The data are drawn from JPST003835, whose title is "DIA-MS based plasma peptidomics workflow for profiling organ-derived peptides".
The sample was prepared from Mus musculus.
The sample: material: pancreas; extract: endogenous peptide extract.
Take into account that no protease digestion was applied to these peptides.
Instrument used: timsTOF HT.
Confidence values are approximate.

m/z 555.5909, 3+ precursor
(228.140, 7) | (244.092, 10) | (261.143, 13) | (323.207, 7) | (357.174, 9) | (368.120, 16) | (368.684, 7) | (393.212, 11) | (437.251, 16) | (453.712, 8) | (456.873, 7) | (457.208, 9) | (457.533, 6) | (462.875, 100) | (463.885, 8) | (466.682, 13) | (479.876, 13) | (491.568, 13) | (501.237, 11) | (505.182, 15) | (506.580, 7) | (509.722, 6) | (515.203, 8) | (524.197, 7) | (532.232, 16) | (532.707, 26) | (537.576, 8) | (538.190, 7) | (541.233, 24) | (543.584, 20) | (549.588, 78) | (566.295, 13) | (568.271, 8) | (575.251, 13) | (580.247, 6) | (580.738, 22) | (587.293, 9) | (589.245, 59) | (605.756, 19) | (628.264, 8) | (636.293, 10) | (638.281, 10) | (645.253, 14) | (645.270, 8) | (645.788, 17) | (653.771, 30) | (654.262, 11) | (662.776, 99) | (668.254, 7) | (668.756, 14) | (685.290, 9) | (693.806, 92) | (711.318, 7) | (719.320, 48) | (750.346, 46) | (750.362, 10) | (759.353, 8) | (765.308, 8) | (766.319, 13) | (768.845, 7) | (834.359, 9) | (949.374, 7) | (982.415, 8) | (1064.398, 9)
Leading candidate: QVINETSQHHDDLE (confidence 0.99)
Modified residues: none; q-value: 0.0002; Protein match: Vimentin (Vim, P20152); Position in protein: 453-466; Precursor neutral mass: 1663.751 Da; Order taken from the database: T6-Q8, H10-D12
Marked peaks:
244.09 → int(NE)
261.14 → y(2)
323.21 → b(3)-H2O
368.12 → int(HDD)
437.25 → b(4)-H2O
505.18 → int(HHDD)
532.23 → y(9)-H2O^2
541.23 → y(9)^2
549.59 → parent-H2O^3
566.30 → b(5)-H2O
605.76 → y(10)^2
628.26 → y(5)
636.29 → b(11)-H2O^2
653.77 → y(11)-H2O^2
654.26 → y(11)-NH3^2
662.78 → y(11)^2
693.81 → b(12)-H2O^2
719.32 → y(12)^2
750.35 → b(13)-H2O^2
759.35 → b(13)^2
765.31 → y(6)
768.85 → y(13)^2